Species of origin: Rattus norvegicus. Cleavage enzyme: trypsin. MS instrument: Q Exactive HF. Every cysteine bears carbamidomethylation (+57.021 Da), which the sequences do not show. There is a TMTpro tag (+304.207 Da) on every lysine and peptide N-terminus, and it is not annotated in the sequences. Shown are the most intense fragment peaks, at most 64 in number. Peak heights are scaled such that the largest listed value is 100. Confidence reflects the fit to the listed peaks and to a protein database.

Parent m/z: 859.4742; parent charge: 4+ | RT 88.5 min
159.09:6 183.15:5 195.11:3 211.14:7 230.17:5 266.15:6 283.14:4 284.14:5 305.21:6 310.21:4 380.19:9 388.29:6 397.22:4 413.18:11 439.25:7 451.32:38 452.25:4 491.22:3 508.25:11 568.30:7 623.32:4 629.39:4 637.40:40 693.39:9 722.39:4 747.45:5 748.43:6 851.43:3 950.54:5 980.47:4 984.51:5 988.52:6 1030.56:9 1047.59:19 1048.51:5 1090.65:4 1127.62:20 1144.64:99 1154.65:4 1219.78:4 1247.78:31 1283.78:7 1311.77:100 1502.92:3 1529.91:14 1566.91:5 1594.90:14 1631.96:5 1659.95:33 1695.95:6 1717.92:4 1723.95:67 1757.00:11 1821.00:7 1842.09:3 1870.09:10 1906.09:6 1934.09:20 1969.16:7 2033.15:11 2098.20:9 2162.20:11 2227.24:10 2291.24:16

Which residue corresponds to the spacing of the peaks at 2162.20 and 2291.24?
Between the peaks lies a gap of 129.04, matching glutamate (E), for which the residue mass is 129.04.

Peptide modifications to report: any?
Yes. Present: oxidation on M1.

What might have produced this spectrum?
M[Oxidation]LQWKPWEPLVEEPPANQWK
Confidence: very strong

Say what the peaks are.
y1 +K = 451.32; y2 +W = 637.40; y5 +ANQ = 950.54; y6 +P = 1047.59; y7 +P = 1144.64; b1 +M[Oxidation] = 452.25; b3 +LQ = 693.39; b5 +WK = 1311.77; b7 +PW = 1594.90; b8 +E = 1723.95; b9 +P = 1821.00; b10 +L = 1934.09; b11 +V = 2033.15; b12 +E = 2162.20; b13 +E = 2291.24; y3-H2O = 747.45; y3-NH3 = 748.43; y6-NH3 = 1030.56; y7-NH3 = 1127.62; b3-CH4SO = 629.39; b5-CH4SO = 1247.78; b8-CH4SO = 1659.95; b9-CH4SO = 1757.00; b10-CH4SO = 1870.09; b11-CH4SO = 1969.16; b12-CH4SO = 2098.20; b13-CH4SO = 2227.24; a5 = 1283.78; a7 = 1566.91; a8 = 1695.95; a10 = 1906.09; PL-CO internal = 183.15; PP internal = 195.11; PL internal = 211.14; PPA internal = 266.15; PAN internal = 283.14; PW internal = 284.14; PLV internal = 310.21; PPAN internal = 380.19; PWE internal = 413.18; EPLV internal = 439.25; PPANQ internal = 508.25; PLVEE internal = 568.30; PWEPL internal = 623.32; PWEPLV internal = 722.39; imm(W) = 159.09; tag ion = 305.21

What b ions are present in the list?
b1, b3, b5, b7, b8, b9, b10, b11, b12 and b13.

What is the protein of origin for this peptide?
NADH dehydrogenase [ubiquinone] 1 alpha subcomplex subunit 5 (Ndufa5, Q63362), residues 94 to 113.

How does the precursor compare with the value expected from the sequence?
The calculated m/z equals 859.4742; accordingly, the error equals 0.0 ppm.